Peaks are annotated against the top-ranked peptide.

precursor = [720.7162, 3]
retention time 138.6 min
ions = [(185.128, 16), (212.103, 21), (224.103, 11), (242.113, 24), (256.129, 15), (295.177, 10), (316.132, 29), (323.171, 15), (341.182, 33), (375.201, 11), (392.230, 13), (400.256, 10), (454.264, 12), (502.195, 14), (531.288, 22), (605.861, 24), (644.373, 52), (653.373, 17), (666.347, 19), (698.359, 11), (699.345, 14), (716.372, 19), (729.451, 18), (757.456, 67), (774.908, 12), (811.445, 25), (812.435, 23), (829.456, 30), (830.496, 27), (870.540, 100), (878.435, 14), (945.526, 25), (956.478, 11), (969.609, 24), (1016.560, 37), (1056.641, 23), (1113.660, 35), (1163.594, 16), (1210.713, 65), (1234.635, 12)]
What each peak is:
- y7, 729.451
- y8 +T, 830.496
- y9 +D, 945.526
- y10 +A, 1016.560
- y11 +M(ox), 1163.594
- y12 +A, 1234.635
- y13^2 +P, 666.347
- b7, 716.372
- b8 +L, 829.456
- b7-H2O, 698.359
- b7-NH3, 699.345
- b8-H2O, 811.445
- b8-NH3, 812.435
- int. PSA, 256.129
- int. PAM(ox), 316.132
- int. PAM(ox)AD, 502.195
First choice: QGKPSAFLPAM(ox)ADTGLLEAVK, 90%
Calculated mass: 2159.1296 Da
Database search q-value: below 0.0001
Organism: Chlorobaculum tepidum
Precursor neutral mass: 2159.127 Da

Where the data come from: Sampled organism(s): Chlorobaculum tepidum TLS. Sample conditions: material: whole cell lysate; time: 40 hours post incubation. Enzyme used for proteolysis: trypsin. Peptide fragmentation: HCD.